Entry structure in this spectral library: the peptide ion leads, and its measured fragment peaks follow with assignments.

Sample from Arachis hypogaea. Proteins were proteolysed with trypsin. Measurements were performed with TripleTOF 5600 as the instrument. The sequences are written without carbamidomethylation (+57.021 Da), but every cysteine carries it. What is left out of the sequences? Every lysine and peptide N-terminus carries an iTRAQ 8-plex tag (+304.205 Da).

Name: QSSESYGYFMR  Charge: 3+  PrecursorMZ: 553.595
(102.054, 80) imm E
(110.071, 92)
(136.075, 946) imm Y
(141.097, 96)
(143.102, 103)
(145.102, 145)
(147.107, 94)
(153.107, 251)
(157.097, 47)
(158.091, 84) y1-17
(159.101, 45)
(171.075, 48)
(174.068, 50)
(175.119, 251) y1
(193.097, 165) int(YG-28)
(199.072, 124) int(SE-18)
(201.180, 297)
(203.119, 78)
(203.182, 83)
(217.081, 74) int(SE)
(219.192, 201)
(221.091, 77) int(YG)
(221.196, 67)
(223.106, 217)
(251.101, 68) int(SY)
(251.123, 81) int(FM-28)
(279.115, 44) int(FM)
(283.141, 47)
(286.105, 94)
(286.156, 73)
(289.133, 173) y2-17
(305.208, 217)
(306.161, 86) y2
(308.121, 56)
(322.235, 59)
(323.224, 43)
(368.161, 96) int(GYF)
(384.150, 57)
(405.264, 47)
(433.263, 54)
(433.268, 494) b1
(436.205, 119) y3-17
(442.275, 57)
(451.316, 344)
(453.225, 244) y3
(453.246, 73)
(475.279, 92)
(492.295, 43)
(493.292, 118)
(502.285, 252) b2-18
(502.305, 54)
(520.285, 72)
(520.304, 177) b2
(562.349, 66)
(571.298, 59)
(571.320, 60)
(579.356, 51)
(589.299, 72)
(589.322, 177) b3-18
(605.388, 68)
(606.368, 70)
(607.334, 168) b3
(616.292, 200) y4
(623.385, 50)
(623.409, 71)
(642.349, 100)
(663.394, 367)
(673.315, 999) y5
(674.338, 82)
(694.288, 52)
(694.308, 66)
(708.369, 55)
(708.396, 51)
(718.349, 45)
(718.369, 46) b4-18
(736.352, 77)
(736.381, 215) b4
(762.449, 46)
(762.468, 90)
(762.487, 57)
(765.371, 51)
(805.396, 217) b5-18
(805.403, 99)
(805.437, 69)
(823.393, 113)
(823.423, 108) b5
(836.367, 267) y6
(836.386, 133)
(836.403, 125)
(866.438, 56)
(891.487, 106)
(891.520, 171)
(923.410, 508) y7
(924.391, 76)
(1034.459, 57) y8-18
(1052.433, 101)
(1052.463, 141) y8
(1161.572, 53)
(1161.583, 154)
(1226.509, 58) y10
Assignment confidence: 99%

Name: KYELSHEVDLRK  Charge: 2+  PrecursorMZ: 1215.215
(141.099, 164)
(143.101, 131)
(145.104, 182)
(201.184, 215)
(219.194, 164)
(305.208, 233) intact tag
(323.225, 141)
(327.157, 75)
(381.259, 66)
(388.267, 164)
(399.196, 99)
(406.261, 66)
(418.295, 239)
(449.220, 66)
(451.314, 337) y1
(501.323, 66)
(513.207, 75)
(517.317, 99)
(519.320, 231)
(522.332, 66)
(548.356, 263)
(550.377, 230)
(607.423, 131) y2
(617.374, 75)
(683.386, 66)
(686.380, 66)
(691.367, 75)
(706.361, 107)
(707.356, 341)
(720.473, 562)
(720.498, 999) y3
(720.527, 230)
(737.509, 273) b1
(741.442, 131)
(835.520, 100) y4
(872.568, 131) a2
(893.373, 206)
(896.482, 107)
(900.557, 140) b2
(961.402, 394)
(962.385, 165)
(999.099, 107)
(1015.526, 99)
(1029.616, 237) b3
(1054.086, 299)
(1063.082, 131)
(1105.084, 332)
(1106.127, 601)
(1200.690, 389) y7
(1206.185, 263) parent-18(2+)
(1400.816, 173) y9
(1495.808, 131) b7
Assignment confidence: 99%

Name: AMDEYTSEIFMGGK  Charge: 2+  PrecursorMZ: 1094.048
(141.092, 13)
(143.100, 22)
(145.102, 18)
(191.153, 20)
(201.181, 40)
(203.184, 14)
(205.191, 10)
(219.190, 37)
(304.159, 14)
(305.207, 24)
(376.246, 71) b1
(451.308, 20)
(451.333, 11)
(507.281, 21) b2
(508.335, 13) y2
(565.358, 42) y3
(622.313, 80) b3
(623.327, 10)
(696.376, 10)
(696.407, 19) y4
(723.362, 11) a4
(751.351, 29) b4
(751.370, 13)
(843.450, 26)
(843.477, 33) y5
(886.440, 11)
(914.396, 16)
(914.419, 11) b5
(914.443, 18)
(956.544, 19) y6
(1015.479, 11) b6
(1231.510, 17)
(1231.546, 31) b8
(1273.693, 11) y9
(1344.608, 14)
(1344.645, 15) b9
(1436.729, 14) y10
(1491.673, 10)
(1491.718, 16) b10
(2168.127, 15)
(2169.062, 26)
(2187.081, 999) parent
Assignment confidence: 99%

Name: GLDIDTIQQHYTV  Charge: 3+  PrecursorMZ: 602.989
(110.071, 478) imm H
(136.075, 479) imm Y
(141.094, 193)
(143.102, 315)
(145.098, 132)
(145.107, 173)
(147.109, 137)
(153.105, 142)
(159.088, 182)
(159.101, 142)
(175.125, 132)
(201.122, 236) y2-18
(201.181, 509)
(203.183, 223)
(219.194, 386)
(221.196, 132)
(249.099, 163)
(255.098, 172)
(266.134, 164)
(273.127, 174)
(288.123, 142)
(301.125, 91)
(305.206, 203)
(312.163, 122)
(323.208, 84)
(340.142, 194)
(343.196, 113) int(TIQ)
(349.164, 121)
(361.216, 84)
(362.231, 600) b1
(376.257, 125)
(377.151, 205)
(388.245, 100)
(404.281, 95)
(406.260, 91)
(419.255, 308)
(420.242, 62)
(434.260, 114)
(446.202, 95)
(451.299, 153)
(451.324, 386)
(452.317, 64)
(459.263, 111)
(468.278, 144)
(475.306, 205) b2
(475.333, 102)
(477.242, 91)
(499.276, 85)
(513.230, 91)
(519.245, 101) y4
(519.350, 103)
(520.319, 101)
(534.323, 103)
(538.358, 91)
(554.318, 192)
(561.298, 123)
(562.367, 103)
(565.306, 85)
(576.311, 91)
(581.309, 76)
(582.313, 274)
(590.338, 999) b3
(590.380, 163)
(591.360, 153)
(598.370, 192)
(606.338, 183)
(641.339, 107)
(654.346, 179)
(675.437, 128)
(696.316, 83)
(703.435, 97) b4
(705.368, 66)
(706.428, 71)
(708.370, 110)
(713.330, 71)
(713.375, 100) b10(2+)
(757.385, 83)
(758.360, 70)
(758.515, 64)
(765.383, 141)
(767.419, 76)
(775.397, 121)
(784.441, 159)
(791.376, 73)
(792.408, 73)
(814.406, 71)
(818.448, 263) b5
(818.491, 83)
(819.418, 86)
(829.522, 65)
(842.385, 120)
(842.441, 91)
(866.430, 257)
(875.498, 81)
(882.459, 70)
(900.584, 80)
(901.475, 91) b6-18
(919.502, 80) b6
(946.495, 63)
(1014.537, 116)
Assignment confidence: 99%

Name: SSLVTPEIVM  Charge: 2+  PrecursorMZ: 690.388
(110.070, 245)
(136.077, 393)
(143.100, 212)
(145.096, 307)
(147.111, 171)
(150.057, 234) y1
(159.089, 257)
(163.112, 224)
(199.109, 209)
(201.123, 158)
(201.178, 473)
(201.188, 361)
(219.188, 396)
(227.102, 750)
(249.130, 395) y2
(257.095, 159)
(259.092, 221)
(283.146, 219)
(305.210, 356) intact tag
(312.191, 224)
(323.224, 158)
(328.160, 159)
(340.186, 208)
(341.194, 119)
(352.182, 160)
(362.228, 134)
(374.228, 128)
(376.242, 121)
(382.181, 134)
(390.266, 141)
(392.241, 308) b1
(404.279, 178)
(417.208, 121)
(418.297, 171)
(420.245, 135)
(429.216, 113)
(433.276, 134)
(451.315, 933)
(456.237, 110)
(479.272, 246) b2
(479.291, 159)
(492.254, 109)
(501.265, 110)
(508.326, 139)
(515.255, 121)
(517.362, 125)
(520.327, 125)
(538.349, 110)
(539.313, 113)
(550.382, 115)
(562.376, 124)
(564.351, 233)
(564.391, 110)
(565.377, 122)
(574.339, 172) b3-18
(574.369, 126)
(588.315, 150) y5
(591.347, 138)
(592.333, 183)
(592.353, 332) b3
(592.374, 559)
(597.317, 269)
(606.343, 124)
(608.375, 158)
(632.337, 145)
(632.416, 121)
(635.390, 142)
(663.425, 159)
(666.390, 112)
(677.401, 154)
(682.383, 109)
(693.401, 109)
(706.387, 239)
(709.384, 112)
(731.405, 141)
(748.438, 220)
(748.472, 160)
(757.394, 125)
(774.454, 245) b5-18
(774.482, 269)
(791.424, 121)
(791.469, 112)
(792.451, 443)
(792.473, 806) b5
(792.492, 999)
(842.489, 130)
(852.514, 171)
(860.467, 136)
(869.419, 121)
(880.494, 224)
(940.459, 184)
(993.503, 149)
(1010.514, 119)
(1018.544, 544)
(1018.570, 803) b7
(1018.600, 972)
(1018.643, 246)
(1131.650, 481) b8
(1131.707, 137)
(1323.741, 124)
Assignment confidence: 98%

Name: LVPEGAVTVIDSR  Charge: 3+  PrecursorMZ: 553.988
(110.069, 393)
(136.075, 817)
(141.095, 499)
(143.098, 276)
(143.109, 291)
(147.110, 331)
(153.109, 241)
(159.091, 302)
(160.086, 211)
(161.111, 288)
(163.099, 422)
(173.130, 257)
(175.117, 574) y1
(201.181, 805)
(203.182, 393)
(205.188, 219)
(217.132, 208)
(219.192, 489)
(221.195, 332)
(223.110, 257)
(249.125, 271)
(262.154, 744) y2
(284.119, 272)
(284.132, 211)
(298.156, 363)
(305.198, 156)
(305.209, 260)
(305.219, 125)
(323.222, 182)
(327.198, 163)
(355.167, 135)
(360.154, 150) y3-17
(362.237, 316)
(366.130, 149)
(371.237, 488)
(376.246, 150)
(390.302, 196) a1
(403.205, 195)
(414.236, 127)
(418.281, 288)
(418.301, 999) b1
(419.247, 134)
(420.241, 195)
(434.256, 346)
(436.265, 134)
(447.318, 150)
(451.300, 151)
(451.314, 772)
(463.283, 136)
(475.316, 213)
(483.256, 132)
(490.256, 180) y4
(490.297, 138)
(517.356, 607)
(517.369, 260) b2
(518.227, 180)
(538.332, 150)
(538.361, 135)
(540.258, 226)
(564.347, 135)
(565.348, 150)
(566.259, 300)
(566.360, 150)
(584.276, 244)
(589.327, 401) y5
(592.313, 195)
(598.372, 253)
(633.325, 226)
(635.364, 158)
(666.310, 168)
(684.309, 136)
(684.338, 603)
(684.367, 349)
(685.350, 218)
(690.351, 151)
(690.390, 211) y6
(697.364, 142)
(703.380, 111)
(707.418, 150)
(743.438, 105)
(754.443, 104)
(762.350, 468)
(762.386, 105)
(783.394, 181)
(783.435, 151)
(789.446, 239) y7
(800.471, 202) b5
(805.450, 98)
(807.558, 126)
(811.385, 102)
(811.430, 151)
(812.406, 224)
(821.419, 208)
(871.501, 139)
(883.486, 174)
(890.522, 199)
(892.455, 137)
(910.491, 121)
(917.496, 120) y9
(1107.630, 164)
Assignment confidence: 99%